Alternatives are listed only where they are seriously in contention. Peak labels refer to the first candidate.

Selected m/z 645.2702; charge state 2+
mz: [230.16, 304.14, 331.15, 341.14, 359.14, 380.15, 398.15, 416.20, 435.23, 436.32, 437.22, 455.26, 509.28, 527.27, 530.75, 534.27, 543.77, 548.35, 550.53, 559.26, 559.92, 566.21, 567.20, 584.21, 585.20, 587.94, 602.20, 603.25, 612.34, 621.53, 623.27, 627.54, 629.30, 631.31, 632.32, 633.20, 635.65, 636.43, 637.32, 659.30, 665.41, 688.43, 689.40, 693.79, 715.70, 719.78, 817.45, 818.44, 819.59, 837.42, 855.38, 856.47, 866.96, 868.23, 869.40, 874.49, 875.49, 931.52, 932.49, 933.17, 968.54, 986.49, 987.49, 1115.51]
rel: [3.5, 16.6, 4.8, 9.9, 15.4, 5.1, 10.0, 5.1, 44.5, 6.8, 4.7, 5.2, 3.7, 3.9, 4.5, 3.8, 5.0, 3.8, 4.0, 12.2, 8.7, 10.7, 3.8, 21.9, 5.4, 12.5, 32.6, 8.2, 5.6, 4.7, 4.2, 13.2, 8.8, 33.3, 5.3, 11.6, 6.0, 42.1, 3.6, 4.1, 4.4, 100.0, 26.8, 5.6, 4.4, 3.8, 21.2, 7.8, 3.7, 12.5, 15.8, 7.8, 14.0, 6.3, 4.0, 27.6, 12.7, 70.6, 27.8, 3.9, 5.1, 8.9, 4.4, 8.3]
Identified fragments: 304.14 -> y2 +ER, 435.23 -> y3 +M, 534.27 -> y4 +V, 631.31 -> y5 +P, 688.43 -> y6 +G, 817.45 -> y7 +E, 874.49 -> y8 +G, 931.52 -> y9 +G, 530.75 -> y10^2 +E, 559.26 -> y11^2 +G, 587.94 -> y12^2 +G, 230.16 -> b3 +N[Deamidated]GG, 359.14 -> b4 +E, 416.20 -> b5 +G, 602.20 -> b7 +GE, 659.30 -> b8 +G, 855.38 -> b10 +PV, 986.49 -> b11 +M, 1115.51 -> b12 +E, 341.14 -> b4-H2O, 398.15 -> b5-H2O, 455.26 -> b6-H2O, 584.21 -> b7-H2O, 837.42 -> b10-H2O, 968.54 -> b11-H2O, 331.15 -> a4, 636.43 -> prec-H2O^2, 436.32 -> y3 isotope, 603.25 -> b7 isotope, 632.32 -> y5 isotope, 689.40 -> y6 isotope, 818.44 -> y7 isotope, 875.49 -> y8 isotope, 932.49 -> y9 isotope, 987.49 -> b11 isotope
Best hit: N[Deamidated]GGEGGEGPVMER [0.99]
Modifications: deamidation on N1
Monoisotopic mass: 1288.5354 Da
Share of listed intensity explained: 79%
Cleavages seen: 12 of 12
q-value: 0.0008
Organism: Chlamydomonas reinhardtii

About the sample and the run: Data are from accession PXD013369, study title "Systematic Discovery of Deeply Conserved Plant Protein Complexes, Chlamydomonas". The sample was prepared from Chlamydomonas reinhardtii. Conditions of this sample: run type: fraction series; strain: UTEX 2337 (cell wall-less); material: whole cells; extract: nuclear extract (CelLytic PN kit); method: size exclusion fractionation (BioSep-SEC-s4000), Orbitrap Fusion; fraction: 34. Cleaved with trypsin. MS2 resolution: low (0.5 m/z tolerance).